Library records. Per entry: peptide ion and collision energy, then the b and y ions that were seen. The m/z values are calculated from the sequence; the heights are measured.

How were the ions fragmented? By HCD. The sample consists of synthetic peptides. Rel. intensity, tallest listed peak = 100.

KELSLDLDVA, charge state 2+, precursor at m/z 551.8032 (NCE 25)
x=189.123 y=15 <y2>
x=258.145 y=1 <b2>
x=304.150 y=2 <y3>
x=343.690 y=1 <b6^2>
x=371.229 y=6 <b3>
x=400.232 y=3 <b7^2>
x=417.234 y=1 <y4>
x=457.745 y=29 <b8^2>
x=507.279 y=11 <b9^2>
x=532.261 y=1 <y5>
x=571.345 y=7 <b5>
x=645.345 y=1 <y6>
x=686.372 y=10 <b6>
x=732.377 y=1 <y7>
x=799.456 y=7 <b7>
x=845.461 y=1 <y8>
x=914.483 y=100 <b8>
x=1013.551 y=10 <b9>

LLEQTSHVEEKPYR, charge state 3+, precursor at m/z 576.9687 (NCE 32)
x=175.119 y=8 <y1>
x=227.175 y=22 <b2>
x=356.218 y=2 <b3>
x=435.235 y=16 <y3>
x=460.745 y=2 <y7^2>
x=529.275 y=12 <y8^2>
x=563.330 y=9 <y4>
x=572.791 y=11 <y9^2>
x=623.315 y=23 <y10^2>
x=687.344 y=19 <y11^2>
x=692.373 y=9 <y5>
x=751.865 y=100 <y12^2>
x=808.407 y=35 <y13^2>
x=809.415 y=9 <b7>
x=821.415 y=16 <y6>
x=920.484 y=11 <y7>
x=1057.542 y=5 <y8>
x=1144.575 y=5 <y9>
x=1245.622 y=2 <y10>

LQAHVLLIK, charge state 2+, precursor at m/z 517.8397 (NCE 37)
x=147.113 y=100 <y1>
x=242.150 y=63 <b2>
x=260.197 y=44 <y2>
x=275.161 y=4 <b5^2>
x=313.187 y=9 <b3>
x=331.703 y=4 <b6^2>
x=361.750 y=23 <y6^2>
x=373.281 y=18 <y3>
x=397.268 y=19 <y7^2>
x=450.246 y=33 <b4>
x=461.298 y=5 <y8^2>
x=486.365 y=41 <y4>
x=549.314 y=64 <b5>
x=585.433 y=30 <y5>
x=662.398 y=93 <b6>
x=722.492 y=30 <y6>
x=775.482 y=47 <b7>
x=793.529 y=57 <y7>
x=888.567 y=3 <b8>
x=921.588 y=8 <y8>

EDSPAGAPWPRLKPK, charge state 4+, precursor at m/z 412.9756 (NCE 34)
x=147.113 y=41 <y1>
x=244.166 y=83 <y2>
x=245.077 y=6 <b2>
x=332.109 y=10 <b3>
x=341.215 y=17 <y8^3>
x=369.753 y=19 <y6^2>
x=429.162 y=9 <b4>
x=462.793 y=23 <y7^2>
x=511.319 y=89 <y8^2>
x=546.837 y=5 <y9^2>
x=557.220 y=14 <b6>
x=575.348 y=23 <y10^2>
x=610.867 y=7 <y11^2>
x=738.498 y=100 <y6>
x=924.578 y=17 <y7>
x=1021.631 y=8 <y8>